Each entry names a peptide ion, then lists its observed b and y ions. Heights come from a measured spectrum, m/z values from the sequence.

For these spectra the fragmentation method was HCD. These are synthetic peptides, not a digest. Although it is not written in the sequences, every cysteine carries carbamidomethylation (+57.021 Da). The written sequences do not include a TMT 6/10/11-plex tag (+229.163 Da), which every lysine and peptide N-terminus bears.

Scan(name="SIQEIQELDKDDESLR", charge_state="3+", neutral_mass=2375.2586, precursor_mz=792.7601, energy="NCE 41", data={175.119: (739, "y1"), 288.203: (110, "y2"), 317.202: (679, "b1"), 375.235: (340, "y3"), 430.286: (490, "b2"), 504.278: (809, "y4"), 546.298: (310, "y7²⁺"), 558.345: (569, "b3"), 603.812: (30, "y8²⁺"), 619.305: (529, "y5"), 687.387: (999, "b4"), 724.875: (30, "y10²⁺"), 734.332: (80, "y6"), 788.904: (20, "y11²⁺"), 800.472: (260, "b5"), 845.446: (40, "y12²⁺"), 879.488: (40, "b11²⁺"), 909.968: (20, "y13²⁺"), 928.530: (160, "b6"), 937.001: (60, "b12²⁺"), 973.997: (20, "y14²⁺"), 1001.523: (30, "b13²⁺"), 1030.539: (30, "y15²⁺"), 1045.039: (10, "b14²⁺"), 1057.573: (120, "b7"), 1091.589: (100, "y7"), 1101.581: (40, "b15²⁺"), 1170.657: (30, "b8"), 1206.616: (50, "y8"), 1285.684: (60, "b9"), 1319.700: (30, "y9"), 1448.743: (30, "y10"), 1576.802: (20, "y11")})

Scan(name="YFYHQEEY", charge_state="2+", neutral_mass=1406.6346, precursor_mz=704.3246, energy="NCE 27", data={182.081: (60, "y1"), 311.124: (10, "y2"), 393.234: (30, "b1"), 420.716: (230, "b4²⁺"), 440.166: (10, "y3"), 484.745: (599, "b5²⁺"), 540.302: (110, "b2"), 549.266: (899, "b6²⁺"), 568.225: (40, "y4"), 613.788: (999, "b7²⁺"), 703.365: (460, "b3"), 705.284: (80, "y5"), 840.424: (589, "b4"), 868.347: (10, "y6"), 968.483: (140, "b5"), 1097.525: (40, "b6")})

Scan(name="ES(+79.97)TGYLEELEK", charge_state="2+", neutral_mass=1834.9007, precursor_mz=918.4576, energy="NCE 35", data={359.213: (649, "b1"), 376.276: (999, "y1"), 505.318: (360, "y2"), 526.211: (90, "b2"), 618.402: (440, "y3"), 747.445: (320, "y4"), 847.344: (100, "b5"), 876.488: (310, "y5"), 960.428: (60, "b6"), 989.572: (220, "y6"), 1089.470: (80, "b7"), 1152.635: (130, "y7"), 1209.656: (190, "y8"), 1310.704: (190, "y9")})

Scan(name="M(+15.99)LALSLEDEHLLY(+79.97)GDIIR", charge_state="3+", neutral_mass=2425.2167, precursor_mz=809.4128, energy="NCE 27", data={175.119: (290, "y1"), 288.203: (70, "y2"), 377.206: (40, "b1"), 401.287: (380, "y3"), 490.290: (50, "b2"), 561.327: (70, "b3"), 573.336: (180, "y5"), 590.300: (519, "y9²⁺"), 654.821: (400, "y10²⁺"), 674.411: (80, "b4"), 692.853: (999, "b10²⁺"), 712.334: (260, "y11²⁺"), 749.395: (749, "b11²⁺"), 761.443: (170, "b5"), 805.937: (330, "b12²⁺"), 816.365: (390, "y6"), 833.398: (40, "y13²⁺"), 874.527: (70, "b6"), 876.914: (30, "y14²⁺"), 927.452: (130, "b13²⁺"), 929.449: (619, "y7"), 955.962: (40, "b14²⁺"), 1003.570: (80, "b7"), 1013.476: (360, "b15²⁺"), 1025.516: (70, "y17²⁺"), 1042.533: (470, "y8"), 1070.018: (90, "b16²⁺"), 1118.596: (240, "b8"), 1126.560: (80, "b17²⁺"), 1179.592: (110, "y9"), 1247.639: (240, "b9")})

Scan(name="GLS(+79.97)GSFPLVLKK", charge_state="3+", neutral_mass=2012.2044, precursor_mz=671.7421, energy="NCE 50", data={287.192: (819, "b1"), 367.270: (40, "y2²⁺"), 376.276: (999, "y1"), 400.276: (350, "b2"), 423.812: (70, "y3²⁺"), 473.347: (110, "y4²⁺"), 529.889: (40, "y5²⁺"), 578.415: (200, "y6²⁺"), 846.618: (180, "y3"), 945.686: (90, "y4"), 1058.770: (50, "y5"), 1155.823: (80, "y6")})

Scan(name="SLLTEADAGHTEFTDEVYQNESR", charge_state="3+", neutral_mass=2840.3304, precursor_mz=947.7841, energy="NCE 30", data={175.119: (150, "y1"), 262.151: (210, "y2"), 317.202: (120, "b1"), 391.194: (50, "y3"), 430.286: (150, "b2"), 505.237: (120, "y4"), 543.370: (260, "b3"), 612.825: (340, "b10²⁺"), 633.295: (130, "y5"), 644.418: (190, "b4"), 663.349: (360, "b11²⁺"), 727.870: (360, "b12²⁺"), 773.461: (310, "b5"), 796.358: (330, "y6"), 801.404: (140, "b13²⁺"), 844.498: (170, "b6"), 851.928: (40, "b14²⁺"), 877.884: (110, "y14²⁺"), 895.427: (270, "y7"), 909.441: (160, "b15²⁺"), 959.525: (829, "b7"), 973.963: (200, "b16²⁺"), 1023.497: (90, "b17²⁺"), 1024.469: (410, "y8"), 1030.562: (370, "b8"), 1087.583: (999, "b9"), 1105.029: (30, "b18²⁺"), 1139.496: (300, "y9"), 1240.544: (490, "y10"), 1387.612: (539, "y11"), 1516.655: (400, "y12"), 1617.703: (500, "y13"), 1754.762: (40, "y14"), 1811.783: (20, "y15")})

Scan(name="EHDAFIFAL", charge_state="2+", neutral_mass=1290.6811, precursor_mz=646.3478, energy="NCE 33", data={132.102: (40, "y1"), 203.139: (120, "y2"), 341.672: (539, "b4²⁺"), 350.207: (50, "y3"), 415.206: (999, "b5²⁺"), 471.748: (360, "b6²⁺"), 496.272: (20, "b2"), 545.282: (70, "b7²⁺"), 580.801: (10, "b8²⁺"), 611.299: (80, "b3"), 682.336: (190, "b4"), 829.404: (460, "b5"), 942.488: (190, "b6"), 1089.557: (30, "b7")})

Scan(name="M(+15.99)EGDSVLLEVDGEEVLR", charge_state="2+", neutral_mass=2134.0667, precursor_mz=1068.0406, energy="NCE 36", data={175.119: (300, "y1"), 288.203: (40, "y2"), 377.206: (50, "b1"), 387.271: (50, "y3"), 506.248: (30, "b2"), 516.314: (130, "y4"), 678.297: (50, "b4"), 702.378: (999, "y6"), 817.405: (100, "y7"), 864.397: (60, "b6"), 916.473: (180, "y8"), 977.481: (30, "b7"), 1045.516: (60, "y9"), 1158.600: (110, "y10"), 1271.684: (130, "y11"), 1457.785: (280, "y13"), 1629.833: (40, "y15"), 1758.876: (50, "y16")})

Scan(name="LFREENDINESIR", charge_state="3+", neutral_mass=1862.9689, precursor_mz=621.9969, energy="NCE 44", data={175.119: (609, "y1"), 288.203: (90, "y2"), 323.716: (80, "b3²⁺"), 343.254: (300, "b1"), 375.235: (260, "y3"), 388.237: (30, "b4²⁺"), 452.758: (80, "b5²⁺"), 490.323: (200, "b2"), 504.278: (100, "y4"), 509.780: (80, "b6²⁺"), 567.293: (999, "b7²⁺"), 618.321: (240, "y5"), 623.835: (100, "b8²⁺"), 680.857: (270, "b9²⁺"), 687.834: (20, "y11²⁺"), 731.405: (310, "y6"), 745.378: (70, "b10²⁺"), 788.894: (20, "b11²⁺"), 846.432: (80, "y7"), 960.474: (70, "y8"), 1089.517: (40, "y9"), 1133.579: (50, "b7"), 1218.560: (30, "y10")})

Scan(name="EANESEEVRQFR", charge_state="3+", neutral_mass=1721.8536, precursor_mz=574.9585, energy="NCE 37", data={175.119: (500, "y1"), 303.677: (50, "y4²⁺"), 322.187: (160, "y2"), 353.211: (999, "y5²⁺"), 359.213: (300, "b1"), 417.733: (290, "y6²⁺"), 430.250: (340, "b2"), 450.246: (310, "y3"), 482.254: (40, "y7²⁺"), 525.770: (609, "y8²⁺"), 544.293: (819, "b3"), 606.347: (30, "y4"), 637.315: (220, "b9²⁺"), 647.313: (90, "y10²⁺"), 673.335: (789, "b4"), 682.831: (549, "y11²⁺"), 701.344: (180, "b10²⁺"), 705.415: (50, "y5"), 760.367: (360, "b5"), 774.878: (320, "b11²⁺"), 834.458: (40, "y6"), 889.410: (340, "b6"), 963.501: (20, "y7"), 1018.453: (330, "b7"), 1050.533: (30, "y8"), 1117.521: (30, "b8"), 1179.575: (20, "y9"), 1364.655: (30, "y11")})

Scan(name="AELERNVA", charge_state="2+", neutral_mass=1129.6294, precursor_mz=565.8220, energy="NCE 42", data={189.123: (119, "y2"), 301.207: (293, "b1"), 414.742: (662, "b5²⁺"), 430.250: (977, "b2"), 459.267: (413, "y4"), 471.764: (337, "b6²⁺"), 521.298: (76, "b7²⁺"), 543.334: (999, "b3"), 588.310: (98, "y5"), 672.377: (912, "b4"), 830.437: (195, "y7")})

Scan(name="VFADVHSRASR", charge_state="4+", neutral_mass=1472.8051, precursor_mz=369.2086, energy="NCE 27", data={175.119: (225, "y1"), 238.465: (292, "y6³⁺"), 262.151: (11, "y2"), 271.488: (382, "y7³⁺"), 288.664: (303, "y5²⁺"), 309.830: (56, "y8³⁺"), 329.239: (505, "b1"), 333.188: (34, "y3"), 333.509: (22, "y9³⁺"), 357.194: (999, "y6²⁺"), 406.728: (505, "y7²⁺"), 464.241: (685, "y8²⁺"), 476.307: (460, "b2"), 499.760: (303, "y9²⁺"), 547.344: (146, "b3"), 573.294: (45, "y10²⁺"), 662.371: (483, "b4"), 761.440: (11, "b5")})

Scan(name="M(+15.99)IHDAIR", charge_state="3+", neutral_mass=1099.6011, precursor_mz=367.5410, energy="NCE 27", data={175.119: (240, "y1"), 288.203: (70, "y2"), 306.167: (240, "y5²⁺"), 314.178: (100, "b3²⁺"), 359.240: (420, "y3"), 362.709: (30, "y6²⁺"), 371.691: (150, "b4²⁺"), 377.206: (160, "b1"), 407.210: (90, "b5²⁺"), 474.267: (999, "y4"), 490.290: (180, "b2"), 611.326: (80, "y5"), 724.410: (20, "y6")})